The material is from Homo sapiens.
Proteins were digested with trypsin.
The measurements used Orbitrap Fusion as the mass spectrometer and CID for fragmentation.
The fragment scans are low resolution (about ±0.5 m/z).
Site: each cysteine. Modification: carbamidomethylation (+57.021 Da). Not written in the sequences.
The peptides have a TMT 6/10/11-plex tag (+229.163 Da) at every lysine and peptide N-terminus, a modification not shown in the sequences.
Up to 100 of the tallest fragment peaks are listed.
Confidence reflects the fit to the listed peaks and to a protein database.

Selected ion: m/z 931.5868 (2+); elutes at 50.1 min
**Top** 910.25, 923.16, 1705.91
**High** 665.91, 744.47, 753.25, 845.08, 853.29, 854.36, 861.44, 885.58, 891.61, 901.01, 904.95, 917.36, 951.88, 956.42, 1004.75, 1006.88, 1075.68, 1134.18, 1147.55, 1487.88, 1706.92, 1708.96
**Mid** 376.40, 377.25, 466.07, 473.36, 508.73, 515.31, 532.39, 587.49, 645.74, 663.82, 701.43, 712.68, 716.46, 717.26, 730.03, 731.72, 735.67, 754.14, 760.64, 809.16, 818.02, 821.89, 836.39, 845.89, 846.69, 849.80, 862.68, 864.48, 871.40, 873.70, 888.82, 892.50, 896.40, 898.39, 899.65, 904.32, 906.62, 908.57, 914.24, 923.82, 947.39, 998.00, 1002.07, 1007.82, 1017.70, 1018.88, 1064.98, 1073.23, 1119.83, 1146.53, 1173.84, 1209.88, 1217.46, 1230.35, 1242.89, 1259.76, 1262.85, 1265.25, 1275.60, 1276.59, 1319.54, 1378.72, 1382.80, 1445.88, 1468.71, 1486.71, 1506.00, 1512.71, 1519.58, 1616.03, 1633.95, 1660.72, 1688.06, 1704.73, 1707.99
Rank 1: KEEITGTLRK
Estimated probability: 90%
Molecular formula: C74[13C]12H151N18[15N]3O23
Calculated monoisotopic mass: 1861.1605 Da
Mass error: -0.8 ppm
Matched intensity: 8%
Bond coverage: 6 of 9
From protein: Talin-1 (TLN1, Q9Y490)
Location: 138-147
Taxon: Homo sapiens
Neutral mass: 1861.159 Da
Residues whose order the peaks leave open: T5-L8
Peak assignments: y_1 = 376.40, y_2-NH3 = 515.31, y_2 = 532.39, b_1 = 587.49, b_2 = 716.46, y_6 = 904.95, y_7 = 1017.70, y_8 = 1146.53, y_9 = 1275.60, y_9 13C = 1276.59, b_9 = 1486.71